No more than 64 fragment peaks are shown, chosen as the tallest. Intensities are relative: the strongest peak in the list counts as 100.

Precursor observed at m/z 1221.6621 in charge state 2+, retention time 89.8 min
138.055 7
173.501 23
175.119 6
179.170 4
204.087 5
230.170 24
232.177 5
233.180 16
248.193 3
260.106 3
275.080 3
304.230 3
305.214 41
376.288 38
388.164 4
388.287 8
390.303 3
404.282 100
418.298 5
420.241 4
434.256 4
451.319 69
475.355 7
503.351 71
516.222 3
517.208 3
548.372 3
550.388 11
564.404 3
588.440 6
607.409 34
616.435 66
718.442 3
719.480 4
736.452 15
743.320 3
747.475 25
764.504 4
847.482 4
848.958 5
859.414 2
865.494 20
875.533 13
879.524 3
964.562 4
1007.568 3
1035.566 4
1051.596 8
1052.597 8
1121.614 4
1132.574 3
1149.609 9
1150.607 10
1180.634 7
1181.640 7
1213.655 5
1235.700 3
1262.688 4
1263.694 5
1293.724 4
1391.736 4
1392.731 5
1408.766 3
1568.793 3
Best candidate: (+304.21)-VVLMQC(+57.02)NIESVEEGVK(+304.21)
P(correct): 99%
Mods: a TMTpro tag on the N-terminus, carbamidomethylation on C6 and a TMTpro tag on K16
Elemental formula: C93[13C]14H182N22[15N]4O33S2
Theoretical neutral mass: 2441.3155 Da
Matched intensity: 80%
Backbone bonds with an ion: 15 of 15
From protein: Nuclear receptor-binding protein (Nrbp1, A0A8I6GAD6)
Position in protein: 482-497
Species: Rattus norvegicus
Residues the ladder does not order: none
Ions assigned:
  260.106 internal MQ
  275.080 internal C(+57.02)N
  305.214 whole tag
  376.288 a1
  388.164 internal C(+57.02)NI
  404.282 b1
  451.319 y1
  475.355 a2
  503.351 b2
  516.222 internal QC(+57.02)NI
  517.208 internal C(+57.02)NIE
  550.388 y2
  588.440 a3
  607.409 y3
  616.435 b3
  718.442 y4-H2O
  719.480 a4
  736.452 y4
  747.475 b4
  847.482 y5-H2O
  865.494 y5
  875.533 b5
  964.562 y6
  1007.568 a6
  1035.566 b6
  1051.596 y7
  1052.597 y7 iso1
  1121.614 a7
  1132.574 b7-NH3
  1149.609 b7
  1150.607 b7 iso1
  1180.634 y8
  1181.640 y8 iso1
  1262.688 b8
  1263.694 b8 iso1
  1293.724 y9
  1391.736 b9
  1392.731 b9 iso1

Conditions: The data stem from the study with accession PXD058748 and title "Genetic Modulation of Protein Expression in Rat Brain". Taxonomy: Rattus norvegicus. Experimental condition: material: whole brain. Digestion protease: trypsin. The spectra come from Orbitrap Fusion, and fragmentation was by HCD.